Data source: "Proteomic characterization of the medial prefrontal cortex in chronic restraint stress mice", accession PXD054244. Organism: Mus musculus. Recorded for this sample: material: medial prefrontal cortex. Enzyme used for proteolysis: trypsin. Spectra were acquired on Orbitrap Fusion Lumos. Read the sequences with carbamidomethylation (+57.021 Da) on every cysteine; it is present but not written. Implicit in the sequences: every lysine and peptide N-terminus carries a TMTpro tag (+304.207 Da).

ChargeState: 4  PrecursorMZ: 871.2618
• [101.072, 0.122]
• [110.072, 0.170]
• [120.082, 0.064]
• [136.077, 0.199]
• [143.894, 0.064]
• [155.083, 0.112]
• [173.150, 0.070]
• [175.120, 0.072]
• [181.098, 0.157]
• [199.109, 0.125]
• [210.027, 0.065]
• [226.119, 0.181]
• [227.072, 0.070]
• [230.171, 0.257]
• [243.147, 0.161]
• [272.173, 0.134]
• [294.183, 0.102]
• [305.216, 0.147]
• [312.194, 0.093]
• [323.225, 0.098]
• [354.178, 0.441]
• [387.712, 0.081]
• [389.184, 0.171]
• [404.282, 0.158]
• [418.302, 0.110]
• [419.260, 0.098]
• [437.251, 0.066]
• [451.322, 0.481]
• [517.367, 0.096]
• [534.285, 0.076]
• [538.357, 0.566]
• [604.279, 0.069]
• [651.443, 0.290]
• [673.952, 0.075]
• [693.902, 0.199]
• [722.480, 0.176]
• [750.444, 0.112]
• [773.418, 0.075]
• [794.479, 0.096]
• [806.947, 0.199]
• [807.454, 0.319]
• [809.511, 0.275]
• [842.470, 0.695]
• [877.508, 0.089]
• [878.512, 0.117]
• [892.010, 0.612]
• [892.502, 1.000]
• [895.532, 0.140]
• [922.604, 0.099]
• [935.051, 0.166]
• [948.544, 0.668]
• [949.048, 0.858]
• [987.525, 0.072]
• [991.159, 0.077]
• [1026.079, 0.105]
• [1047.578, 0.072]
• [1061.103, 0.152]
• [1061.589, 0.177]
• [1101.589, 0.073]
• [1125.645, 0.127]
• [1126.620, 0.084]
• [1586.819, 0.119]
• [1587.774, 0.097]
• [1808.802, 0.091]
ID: VLVQVREEEPEAVLPGAQPTLISAISK - very high, 99%
Mods: only the fixed ones; Elemental formula: C144[13C]14H267N35[15N]4O47; Theoretical neutral mass: 3481.0053 Da; Precursor mass error: +3.7 ppm; Share of listed intensity explained: 56%; Backbone bonds with an ion: 14 of 26; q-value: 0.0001; From protein: Fatty acid synthase (Fasn, P19096); Residues: 1845-1871; Observed mass: 3481.018 Da
Annotation:
• [101.072, 0.122] [immonium Q]
• [110.072, 0.170] [?]
• [120.082, 0.064] [?]
• [136.077, 0.199] [?]
• [143.894, 0.064] [?]
• [155.083, 0.112] [?]
• [173.150, 0.070] [?]
• [175.120, 0.072] [?]
• [181.098, 0.157] [?]
• [199.109, 0.125] [?]
• [210.027, 0.065] [?]
• [226.119, 0.181] [PGA internal]
• [227.072, 0.070] [?]
• [230.171, 0.257] [?]
• [243.147, 0.161] [?]
• [272.173, 0.134] [?]
• [294.183, 0.102] [PTL-H2O internal]
• [305.216, 0.147] [whole tag]
• [312.194, 0.093] [PTL internal]
• [323.225, 0.098] [?]
• [354.178, 0.441] [PGAQ internal]
• [387.712, 0.081] [?]
• [389.184, 0.171] [?]
• [404.282, 0.158] [b1]
• [418.302, 0.110] [?]
• [419.260, 0.098] [?]
• [437.251, 0.066] [?]
• [451.322, 0.481] [y1]
• [517.367, 0.096] [b2]
• [534.285, 0.076] [?]
• [538.357, 0.566] [y2]
• [604.279, 0.069] [?]
• [651.443, 0.290] [y3]
• [673.952, 0.075] [?]
• [693.902, 0.199] [b9^2+]
• [722.480, 0.176] [y4]
• [750.444, 0.112] [?]
• [773.418, 0.075] [?]
• [794.479, 0.096] [?]
• [806.947, 0.199] [b11^2+]
• [807.454, 0.319] [b11^2+ 13C]
• [809.511, 0.275] [y5]
• [842.470, 0.695] [b12^2+]
• [877.508, 0.089] [?]
• [878.512, 0.117] [?]
• [892.010, 0.612] [b13^2+]
• [892.502, 1.000] [?]
• [895.532, 0.140] [?]
• [922.604, 0.099] [y6]
• [935.051, 0.166] [?]
• [948.544, 0.668] [b14^2+]
• [949.048, 0.858] [b14^2+ 13C]
• [987.525, 0.072] [?]
• [991.159, 0.077] [?]
• [1026.079, 0.105] [?]
• [1047.578, 0.072] [?]
• [1061.103, 0.152] [b17^2+]
• [1061.589, 0.177] [?]
• [1101.589, 0.073] [?]
• [1125.645, 0.127] [?]
• [1126.620, 0.084] [?]
• [1586.819, 0.119] [?]
• [1587.774, 0.097] [?]
• [1808.802, 0.091] [?]